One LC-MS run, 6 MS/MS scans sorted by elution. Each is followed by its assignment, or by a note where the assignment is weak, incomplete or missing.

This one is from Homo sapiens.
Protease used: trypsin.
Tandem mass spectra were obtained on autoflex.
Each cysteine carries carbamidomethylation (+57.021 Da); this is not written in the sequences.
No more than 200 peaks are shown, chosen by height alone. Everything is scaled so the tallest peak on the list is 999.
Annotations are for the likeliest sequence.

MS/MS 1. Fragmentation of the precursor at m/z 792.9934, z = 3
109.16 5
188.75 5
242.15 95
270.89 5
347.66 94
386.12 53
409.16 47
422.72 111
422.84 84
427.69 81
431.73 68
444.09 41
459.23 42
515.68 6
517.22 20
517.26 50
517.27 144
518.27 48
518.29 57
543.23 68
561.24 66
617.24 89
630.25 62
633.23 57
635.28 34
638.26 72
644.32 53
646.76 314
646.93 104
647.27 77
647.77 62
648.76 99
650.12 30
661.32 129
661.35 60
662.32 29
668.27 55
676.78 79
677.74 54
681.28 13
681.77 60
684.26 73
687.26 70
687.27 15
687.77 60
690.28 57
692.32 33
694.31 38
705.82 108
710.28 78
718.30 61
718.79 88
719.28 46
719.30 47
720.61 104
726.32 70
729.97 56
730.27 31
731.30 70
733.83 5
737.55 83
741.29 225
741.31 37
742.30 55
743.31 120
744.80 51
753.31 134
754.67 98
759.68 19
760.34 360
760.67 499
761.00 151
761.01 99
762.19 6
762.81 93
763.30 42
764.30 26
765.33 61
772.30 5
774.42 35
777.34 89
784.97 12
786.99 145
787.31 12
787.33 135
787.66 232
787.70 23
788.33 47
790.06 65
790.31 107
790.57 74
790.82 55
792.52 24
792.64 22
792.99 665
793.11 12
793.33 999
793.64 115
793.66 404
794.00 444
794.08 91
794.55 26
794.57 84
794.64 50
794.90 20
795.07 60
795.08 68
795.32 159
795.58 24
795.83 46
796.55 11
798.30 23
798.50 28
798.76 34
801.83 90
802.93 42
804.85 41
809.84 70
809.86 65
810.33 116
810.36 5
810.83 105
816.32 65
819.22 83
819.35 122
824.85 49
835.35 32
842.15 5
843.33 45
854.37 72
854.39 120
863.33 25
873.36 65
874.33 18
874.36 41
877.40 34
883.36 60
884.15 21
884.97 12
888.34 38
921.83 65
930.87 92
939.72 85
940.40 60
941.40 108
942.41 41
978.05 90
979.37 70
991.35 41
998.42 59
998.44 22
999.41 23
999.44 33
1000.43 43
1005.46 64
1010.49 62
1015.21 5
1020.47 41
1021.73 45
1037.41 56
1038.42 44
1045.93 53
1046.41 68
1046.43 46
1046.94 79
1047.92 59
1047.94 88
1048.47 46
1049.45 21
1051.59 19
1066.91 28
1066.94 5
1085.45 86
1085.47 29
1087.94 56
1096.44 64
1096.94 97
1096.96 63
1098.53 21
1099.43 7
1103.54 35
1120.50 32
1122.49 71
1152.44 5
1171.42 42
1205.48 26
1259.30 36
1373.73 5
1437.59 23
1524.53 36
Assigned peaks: 517.27 -> y5 | 684.26 -> y6 | 741.29 -> y7 | 854.37 -> y8 | 427.69 -> y8(2+) | 941.40 -> y9 | 998.42 -> y10 | 1085.45 -> y11 | 543.23 -> y11(2+) | 940.40 -> y18(2+) | 1045.93 -> y20(2+) | 1096.44 -> y21(2+) | 731.30 -> y21(3+) | 635.28 -> b6 | 1005.46 -> b9 | 646.76 -> b12(2+) | 690.28 -> b13(2+) | 718.79 -> b14(2+) | 930.87 -> b18(2+) | 979.37 -> b19(2+) | 863.33 -> y17-NH3(2+) | 1037.41 -> y20-NH3(2+) | 1087.94 -> y21-NH3(2+) | 638.26 -> b12-NH3(2+) | 681.28 -> b13-H2O(2+) | 681.77 -> b13-NH3(2+) | 710.28 -> b14-NH3(2+) | 753.31 -> b15-H2O(2+) | 809.86 -> b16-H2O(2+) | 810.33 -> b16-NH3(2+) | 921.83 -> b18-H2O(2+) | 760.34 -> parent-H3PO4(3+) | 786.99 -> parent-H2O(3+) | 787.31 -> parent-NH3(3+) | 792.99 -> parent(3+) | 647.27 -> b12(2+) M+1 | 647.77 -> b12(2+) M+2 | 719.28 -> b14(2+) M+1 | 760.67 -> parent-H3PO4(3+) M+1 | 761.00 -> parent-H3PO4(3+) M+2 | 787.33 -> parent-H2O(3+) M+1 | 787.66 -> parent-H2O(3+) M+2 | 793.33 -> parent(3+) M+1 | 793.66 -> parent(3+) M+2 | 794.00 -> parent(3+) M+3 | 810.36 -> b16-H2O(2+) M+1 | 942.41 -> y9 M+1 | 1046.43 -> y20(2+) M+1 | 1046.94 -> y20(2+) M+2 | 1096.94 -> y21(2+) M+1
Proposed sequence: GQTPNHNQQDGDSGSLGS(ph)PSASR, probability 95%
Monoisotopic mass: 2375.9728 Da | Matched intensity: 50% | Protein's organism: Homo sapiens | Residues whose order the peaks leave open: G1-Q2, P4-N5, N7-Q9, D10-D12, S20-R23

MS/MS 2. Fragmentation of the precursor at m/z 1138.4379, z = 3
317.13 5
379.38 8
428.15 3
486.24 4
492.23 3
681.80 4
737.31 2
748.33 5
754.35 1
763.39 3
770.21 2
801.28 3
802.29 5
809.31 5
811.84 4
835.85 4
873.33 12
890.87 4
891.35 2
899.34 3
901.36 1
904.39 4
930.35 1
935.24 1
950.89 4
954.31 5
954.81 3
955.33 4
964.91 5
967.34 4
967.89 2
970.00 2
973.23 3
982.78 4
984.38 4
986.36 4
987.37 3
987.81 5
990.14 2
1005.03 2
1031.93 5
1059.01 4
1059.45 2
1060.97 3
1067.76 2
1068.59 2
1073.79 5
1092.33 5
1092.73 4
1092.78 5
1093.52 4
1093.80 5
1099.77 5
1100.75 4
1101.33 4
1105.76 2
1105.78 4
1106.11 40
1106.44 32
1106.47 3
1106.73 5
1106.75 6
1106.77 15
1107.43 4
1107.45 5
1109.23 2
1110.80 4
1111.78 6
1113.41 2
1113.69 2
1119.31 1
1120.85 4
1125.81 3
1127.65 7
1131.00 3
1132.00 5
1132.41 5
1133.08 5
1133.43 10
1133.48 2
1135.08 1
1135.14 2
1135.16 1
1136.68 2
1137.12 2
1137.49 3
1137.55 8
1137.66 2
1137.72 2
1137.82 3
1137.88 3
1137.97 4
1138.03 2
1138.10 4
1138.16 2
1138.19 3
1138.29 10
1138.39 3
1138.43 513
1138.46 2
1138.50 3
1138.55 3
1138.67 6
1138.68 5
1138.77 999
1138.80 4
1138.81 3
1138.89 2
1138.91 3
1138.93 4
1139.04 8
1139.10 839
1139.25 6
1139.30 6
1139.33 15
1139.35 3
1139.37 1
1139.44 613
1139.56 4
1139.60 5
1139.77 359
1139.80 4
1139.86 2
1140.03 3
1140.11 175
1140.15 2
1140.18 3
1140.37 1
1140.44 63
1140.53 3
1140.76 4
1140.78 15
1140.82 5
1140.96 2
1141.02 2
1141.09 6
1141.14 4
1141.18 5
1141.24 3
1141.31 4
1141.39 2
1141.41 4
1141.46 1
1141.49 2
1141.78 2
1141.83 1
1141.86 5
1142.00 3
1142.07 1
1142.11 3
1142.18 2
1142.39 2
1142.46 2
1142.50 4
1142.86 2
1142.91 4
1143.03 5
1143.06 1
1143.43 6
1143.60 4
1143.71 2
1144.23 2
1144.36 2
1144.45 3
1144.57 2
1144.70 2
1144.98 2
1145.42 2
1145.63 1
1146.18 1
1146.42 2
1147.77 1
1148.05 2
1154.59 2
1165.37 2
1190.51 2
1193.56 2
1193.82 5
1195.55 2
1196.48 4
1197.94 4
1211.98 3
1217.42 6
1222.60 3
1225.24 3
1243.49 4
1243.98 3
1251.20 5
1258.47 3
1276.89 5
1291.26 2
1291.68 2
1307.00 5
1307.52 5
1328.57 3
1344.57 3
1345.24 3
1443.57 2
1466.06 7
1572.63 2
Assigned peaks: 801.28 -> y6 | 930.35 -> y7 | 1258.47 -> y10 | 899.34 -> y15(2+) | 492.23 -> b9(2+) | 873.33 -> b15(2+) | 986.36 -> b17(2+) | 1142.46 -> b20(2+) | 1307.00 -> b23(2+) | 1113.41 -> y9-NH3 | 1344.57 -> y12-H3PO4 | 737.31 -> b7-NH3 | 1105.78 -> parent-H3PO4(3+) | 1132.41 -> parent-H2O(3+) | 1138.43 -> parent(3+)
Proposed sequence: RCPAPGDTQHS(ph)EEAEPEPSQEAES(ph)GSWER, probability 25%; RCPAPGDTQHS(ph)EEAEPEPSQEAESGS(ph)WER, probability 25%; RCPAPGDT(ph)QHSEEAEPEPSQEAES(ph)GSWER, probability 5%; RCPAPGDT(ph)QHSEEAEPEPSQEAESGS(ph)WER, probability 5%
The site of the modification is ambiguous.

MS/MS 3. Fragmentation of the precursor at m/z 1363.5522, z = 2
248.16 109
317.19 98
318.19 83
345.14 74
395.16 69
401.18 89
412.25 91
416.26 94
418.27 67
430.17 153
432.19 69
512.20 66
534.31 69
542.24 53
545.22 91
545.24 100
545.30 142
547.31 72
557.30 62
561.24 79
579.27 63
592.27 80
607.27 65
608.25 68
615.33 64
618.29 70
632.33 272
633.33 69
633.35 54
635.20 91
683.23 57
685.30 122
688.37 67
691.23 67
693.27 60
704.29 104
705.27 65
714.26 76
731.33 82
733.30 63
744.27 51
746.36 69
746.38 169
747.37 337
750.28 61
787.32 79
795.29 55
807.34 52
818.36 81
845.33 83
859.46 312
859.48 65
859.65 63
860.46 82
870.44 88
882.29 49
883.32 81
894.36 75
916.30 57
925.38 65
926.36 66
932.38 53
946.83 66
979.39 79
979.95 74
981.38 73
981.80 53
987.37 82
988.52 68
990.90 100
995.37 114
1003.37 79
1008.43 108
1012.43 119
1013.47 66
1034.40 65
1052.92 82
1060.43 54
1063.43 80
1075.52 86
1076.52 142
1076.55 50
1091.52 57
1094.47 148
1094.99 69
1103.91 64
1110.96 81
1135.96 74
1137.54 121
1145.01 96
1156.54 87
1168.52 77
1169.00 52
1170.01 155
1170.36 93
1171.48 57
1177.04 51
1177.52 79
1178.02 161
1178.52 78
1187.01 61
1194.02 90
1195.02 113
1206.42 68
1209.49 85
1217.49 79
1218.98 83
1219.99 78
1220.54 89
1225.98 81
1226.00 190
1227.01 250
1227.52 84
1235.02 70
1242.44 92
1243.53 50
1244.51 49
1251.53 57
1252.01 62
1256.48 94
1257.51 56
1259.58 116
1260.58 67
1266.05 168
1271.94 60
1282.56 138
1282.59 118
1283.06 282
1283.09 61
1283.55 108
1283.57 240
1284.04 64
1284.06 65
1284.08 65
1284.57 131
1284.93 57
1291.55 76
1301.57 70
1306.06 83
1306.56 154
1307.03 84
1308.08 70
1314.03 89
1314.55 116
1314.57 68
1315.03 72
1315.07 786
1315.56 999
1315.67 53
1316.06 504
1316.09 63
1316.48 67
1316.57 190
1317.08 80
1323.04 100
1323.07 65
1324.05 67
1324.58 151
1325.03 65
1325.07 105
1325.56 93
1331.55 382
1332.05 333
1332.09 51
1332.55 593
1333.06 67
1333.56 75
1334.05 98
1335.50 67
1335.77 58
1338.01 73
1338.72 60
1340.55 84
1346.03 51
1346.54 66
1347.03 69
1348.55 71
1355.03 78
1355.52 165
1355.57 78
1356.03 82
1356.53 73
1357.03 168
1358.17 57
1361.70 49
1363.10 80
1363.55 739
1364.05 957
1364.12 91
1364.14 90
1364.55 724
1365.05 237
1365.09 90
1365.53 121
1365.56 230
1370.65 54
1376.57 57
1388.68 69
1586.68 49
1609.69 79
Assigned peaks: 317.19 -> y3 | 416.26 -> y4 | 545.30 -> y5 | 632.33 -> y6 | 746.38 -> y7 | 859.46 -> y8 | 988.52 -> y9 | 1075.52 -> y10 | 1060.43 -> y19(2+) | 1226.00 -> y22(2+) | 1291.55 -> y23(2+) | 979.39 -> b10 | 1259.58 -> y12-H3PO4 | 1340.55 -> y12-NH3 | 1217.49 -> y22-NH3(2+) | 733.30 -> b8-H2O | 1314.57 -> parent-H3PO4(2+) | 1331.55 -> parent-CH4SO(2+) | 1355.03 -> parent-NH3(2+) | 1363.55 -> parent(2+) | 633.33 -> y6 M+1 | 860.46 -> y8 M+1 | 1260.58 -> y12-H3PO4 M+1 | 1332.05 -> parent-CH4SO(2+) M+1 | 1332.55 -> parent-CH4SO(2+) M+2 | 1333.06 -> parent-CH4SO(2+) M+3 | 1364.05 -> parent(2+) M+1 | 1364.55 -> parent(2+) M+2 | 1365.05 -> parent(2+) M+3
Proposed sequence: GSMPAYSGNNM(ox)DKS(ph)DSELNSEVAAR, probability 85%; GSMPAYSGNNM(ox)DKSDS(ph)ELNSEVAAR, probability 10%
The site of the modification is ambiguous.
Monoisotopic mass: 2725.0997 Da | Matched intensity: 27% | Protein's organism: Homo sapiens | Residues whose order the peaks leave open: G1-S2, P4-Y6, S7-N10, M11-D15, A23-R25

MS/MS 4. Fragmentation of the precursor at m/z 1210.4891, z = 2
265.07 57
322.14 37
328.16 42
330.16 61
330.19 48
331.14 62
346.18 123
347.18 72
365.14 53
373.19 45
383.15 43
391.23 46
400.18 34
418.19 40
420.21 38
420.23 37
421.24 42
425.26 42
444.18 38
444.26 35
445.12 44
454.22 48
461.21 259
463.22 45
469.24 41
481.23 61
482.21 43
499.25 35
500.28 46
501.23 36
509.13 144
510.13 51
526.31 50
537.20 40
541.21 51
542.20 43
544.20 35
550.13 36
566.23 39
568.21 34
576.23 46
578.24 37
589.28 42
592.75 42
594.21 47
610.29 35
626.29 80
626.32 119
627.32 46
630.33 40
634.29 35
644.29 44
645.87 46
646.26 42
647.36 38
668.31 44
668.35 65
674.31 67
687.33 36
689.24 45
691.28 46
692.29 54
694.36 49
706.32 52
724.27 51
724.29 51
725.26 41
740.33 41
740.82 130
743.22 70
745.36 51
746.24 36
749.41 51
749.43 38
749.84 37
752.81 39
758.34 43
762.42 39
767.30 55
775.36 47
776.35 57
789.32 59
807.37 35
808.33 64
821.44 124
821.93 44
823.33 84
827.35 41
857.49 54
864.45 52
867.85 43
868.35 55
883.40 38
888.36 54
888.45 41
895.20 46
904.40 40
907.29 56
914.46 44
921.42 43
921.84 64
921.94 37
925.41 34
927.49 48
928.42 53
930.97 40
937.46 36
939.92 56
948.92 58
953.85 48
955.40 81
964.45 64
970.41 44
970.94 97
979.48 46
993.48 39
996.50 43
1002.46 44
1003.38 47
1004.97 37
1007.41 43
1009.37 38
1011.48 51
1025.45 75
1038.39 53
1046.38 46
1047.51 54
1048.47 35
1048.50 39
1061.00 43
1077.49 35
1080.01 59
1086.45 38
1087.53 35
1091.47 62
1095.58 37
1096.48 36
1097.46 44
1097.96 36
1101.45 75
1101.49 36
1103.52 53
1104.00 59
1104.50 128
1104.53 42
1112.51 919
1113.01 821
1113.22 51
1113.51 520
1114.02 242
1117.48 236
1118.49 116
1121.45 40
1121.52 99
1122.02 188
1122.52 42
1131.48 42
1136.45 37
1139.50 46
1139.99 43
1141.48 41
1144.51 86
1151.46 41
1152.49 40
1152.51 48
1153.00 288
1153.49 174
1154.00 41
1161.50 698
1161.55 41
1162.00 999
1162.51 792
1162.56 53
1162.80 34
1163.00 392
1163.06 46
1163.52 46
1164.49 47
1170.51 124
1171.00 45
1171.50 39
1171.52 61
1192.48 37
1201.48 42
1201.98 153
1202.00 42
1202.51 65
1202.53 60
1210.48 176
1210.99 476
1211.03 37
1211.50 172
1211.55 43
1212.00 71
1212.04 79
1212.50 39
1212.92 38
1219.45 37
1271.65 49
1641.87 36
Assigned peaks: 346.18 -> y3 | 461.21 -> y4 | 576.23 -> y5 | 743.22 -> y6 | 1046.38 -> y17(2+) | 630.33 -> b7 | 745.36 -> b8 | 1025.45 -> b10 | 444.18 -> y4-NH3 | 808.33 -> y7-H3PO4 | 789.32 -> y13-H3PO4(2+) | 1097.46 -> y19-H3PO4(2+) | 499.25 -> b6-H2O | 927.49 -> b10-H3PO4 | 1007.41 -> b10-H2O | 1161.50 -> parent-H3PO4(2+) | 1201.48 -> parent-H2O(2+) | 1201.98 -> parent-NH3(2+) | 1210.48 -> parent(2+) | 1097.96 -> y19-H3PO4(2+) M+1 | 1162.00 -> parent-H3PO4(2+) M+1 | 1162.51 -> parent-H3PO4(2+) M+2 | 1163.00 -> parent-H3PO4(2+) M+3 | 1210.99 -> parent(2+) M+1 | 1211.50 -> parent(2+) M+2 | 1212.00 -> parent(2+) M+3
Proposed sequence: AGSISTLDS(ph)LDFARYS(ph)DDGNR, probability 55%; AGSISTLDSLDFARY(ph)S(ph)DDGNR, probability 10%; AGSISTLDS(ph)LDFARY(ph)SDDGNR, probability 5%
The site of the modification is ambiguous.

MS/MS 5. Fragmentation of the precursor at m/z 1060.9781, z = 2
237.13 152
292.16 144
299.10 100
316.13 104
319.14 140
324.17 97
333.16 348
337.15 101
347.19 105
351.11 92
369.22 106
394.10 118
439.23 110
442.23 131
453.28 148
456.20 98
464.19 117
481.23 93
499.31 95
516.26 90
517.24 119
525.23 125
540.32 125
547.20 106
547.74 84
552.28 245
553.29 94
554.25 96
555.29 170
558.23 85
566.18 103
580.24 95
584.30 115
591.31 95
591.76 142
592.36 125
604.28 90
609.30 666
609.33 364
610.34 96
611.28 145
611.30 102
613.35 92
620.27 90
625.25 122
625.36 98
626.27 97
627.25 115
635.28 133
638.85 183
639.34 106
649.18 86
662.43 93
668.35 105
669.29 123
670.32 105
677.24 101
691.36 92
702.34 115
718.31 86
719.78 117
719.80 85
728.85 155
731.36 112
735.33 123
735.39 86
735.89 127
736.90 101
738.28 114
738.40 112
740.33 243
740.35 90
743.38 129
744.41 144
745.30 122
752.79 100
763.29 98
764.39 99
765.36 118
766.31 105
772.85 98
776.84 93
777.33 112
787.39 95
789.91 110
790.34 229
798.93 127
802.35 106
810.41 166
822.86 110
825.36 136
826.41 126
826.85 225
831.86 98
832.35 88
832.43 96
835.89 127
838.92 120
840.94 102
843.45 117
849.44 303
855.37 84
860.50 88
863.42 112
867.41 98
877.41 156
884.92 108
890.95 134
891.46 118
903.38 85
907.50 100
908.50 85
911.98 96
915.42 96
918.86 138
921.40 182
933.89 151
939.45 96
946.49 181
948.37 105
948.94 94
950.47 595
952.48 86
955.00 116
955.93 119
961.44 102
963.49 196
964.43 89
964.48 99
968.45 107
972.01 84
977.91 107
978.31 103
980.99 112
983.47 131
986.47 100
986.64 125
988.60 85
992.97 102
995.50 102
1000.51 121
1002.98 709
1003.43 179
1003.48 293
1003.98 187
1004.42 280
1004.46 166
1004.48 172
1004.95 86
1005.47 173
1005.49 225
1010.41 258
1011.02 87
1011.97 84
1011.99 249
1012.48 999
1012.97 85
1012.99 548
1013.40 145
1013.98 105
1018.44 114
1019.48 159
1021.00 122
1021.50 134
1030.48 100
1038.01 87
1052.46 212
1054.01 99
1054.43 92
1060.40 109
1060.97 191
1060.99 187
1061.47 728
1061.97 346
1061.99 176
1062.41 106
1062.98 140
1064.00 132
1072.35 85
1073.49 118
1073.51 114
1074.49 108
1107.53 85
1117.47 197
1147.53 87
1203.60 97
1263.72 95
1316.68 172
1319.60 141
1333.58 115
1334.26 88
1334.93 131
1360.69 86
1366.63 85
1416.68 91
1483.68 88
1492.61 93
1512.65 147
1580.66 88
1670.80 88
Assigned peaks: 552.28 -> y5 | 609.30 -> y6 | 740.33 -> y7 | 950.47 -> y9 | 1117.47 -> y10 | 1004.42 -> y19(2+) | 453.28 -> b5 | 540.32 -> b6 | 1512.65 -> b14 | 1019.48 -> y10-H3PO4 | 1316.68 -> y13-H3PO4 | 1483.68 -> y14-H3PO4 | 609.33 -> b7-H3PO4 | 986.47 -> b10-H2O | 1073.51 -> b11-H3PO4 | 776.84 -> b15-NH3(2+) | 1011.99 -> parent-H3PO4(2+) | 1052.46 -> parent-NH3(2+) | 1060.97 -> parent(2+) | 610.34 -> b7-H3PO4 M+1 | 777.33 -> b15-NH3(2+) M+1
Proposed sequence: LGGKPSS(ph)PSLS(ph)PLMGFGSNK, probability 65%; LGGKPS(ph)SPSLS(ph)PLMGFGSNK, probability 15%
The site of the modification is ambiguous.
Protein's organism: Homo sapiens

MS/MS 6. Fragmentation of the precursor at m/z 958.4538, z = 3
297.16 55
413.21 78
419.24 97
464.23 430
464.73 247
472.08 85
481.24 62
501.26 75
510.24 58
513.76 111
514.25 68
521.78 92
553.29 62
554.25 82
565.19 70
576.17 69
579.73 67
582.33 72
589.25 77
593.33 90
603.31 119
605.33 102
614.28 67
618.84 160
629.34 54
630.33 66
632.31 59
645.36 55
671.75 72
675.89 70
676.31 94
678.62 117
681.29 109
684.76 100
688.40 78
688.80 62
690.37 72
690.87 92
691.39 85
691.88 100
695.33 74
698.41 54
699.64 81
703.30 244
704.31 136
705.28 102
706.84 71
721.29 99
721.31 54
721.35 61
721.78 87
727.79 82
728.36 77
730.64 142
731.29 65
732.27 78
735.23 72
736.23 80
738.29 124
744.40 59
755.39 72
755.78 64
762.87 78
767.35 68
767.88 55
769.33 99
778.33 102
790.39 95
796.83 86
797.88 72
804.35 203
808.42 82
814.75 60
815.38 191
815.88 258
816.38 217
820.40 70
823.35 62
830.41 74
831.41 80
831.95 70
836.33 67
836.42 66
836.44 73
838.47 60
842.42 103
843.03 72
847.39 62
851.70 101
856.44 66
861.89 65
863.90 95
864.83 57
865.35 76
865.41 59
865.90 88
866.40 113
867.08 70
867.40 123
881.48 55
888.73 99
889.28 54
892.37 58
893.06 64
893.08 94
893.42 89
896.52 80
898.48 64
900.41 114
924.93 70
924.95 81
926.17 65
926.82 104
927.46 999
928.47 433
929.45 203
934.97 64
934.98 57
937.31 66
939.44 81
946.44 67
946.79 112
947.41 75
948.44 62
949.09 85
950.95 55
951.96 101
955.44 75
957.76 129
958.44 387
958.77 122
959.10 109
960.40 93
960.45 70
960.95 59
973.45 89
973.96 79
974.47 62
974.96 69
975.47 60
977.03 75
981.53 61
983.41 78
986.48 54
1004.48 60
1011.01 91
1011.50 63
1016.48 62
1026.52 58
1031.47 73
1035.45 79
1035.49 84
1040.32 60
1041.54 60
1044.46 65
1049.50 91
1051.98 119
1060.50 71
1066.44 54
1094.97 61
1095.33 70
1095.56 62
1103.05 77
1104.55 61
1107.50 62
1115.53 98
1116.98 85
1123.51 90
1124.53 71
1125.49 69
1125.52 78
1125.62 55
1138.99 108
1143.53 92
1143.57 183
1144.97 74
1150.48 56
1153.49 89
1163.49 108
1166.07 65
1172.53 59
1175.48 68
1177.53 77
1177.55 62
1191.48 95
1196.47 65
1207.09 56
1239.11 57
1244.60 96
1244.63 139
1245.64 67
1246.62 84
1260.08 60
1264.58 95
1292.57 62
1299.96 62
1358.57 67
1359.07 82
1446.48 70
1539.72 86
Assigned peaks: 830.41 -> y8 | 927.46 -> y9 | 464.23 -> y9(2+) | 1026.52 -> y10 | 513.76 -> y10(2+) | 618.84 -> y12(2+) | 815.38 -> y15(2+) | 865.90 -> y16(2+) | 950.95 -> y18(2+) | 1016.48 -> y19(2+) | 514.25 -> b5 | 755.39 -> b7 | 842.42 -> b8 | 973.45 -> b9 | 1143.57 -> b11 | 1244.63 -> b12 | 1011.01 -> y20-H3PO4(2+) | 955.44 -> b9-H2O | 1539.72 -> b15-H3PO4 | 703.30 -> int. PES(ph)PIV | 464.73 -> y9(2+) M+1 | 815.88 -> y15(2+) M+1 | 816.38 -> y15(2+) M+2 | 866.40 -> y16(2+) M+1 | 928.47 -> y9 M+1 | 1245.64 -> b12 M+1
Proposed sequence: EAEALLQSMGLTPES(ph)PIVPPPMSPSSK, probability 90%
Monoisotopic mass: 2872.3639 Da | Matched intensity: 25% | Protein's organism: Homo sapiens | Residues whose order the peaks leave open: E1-L5, L6-Q7, G10-L11, P13-S15, P16-I17, P20-K27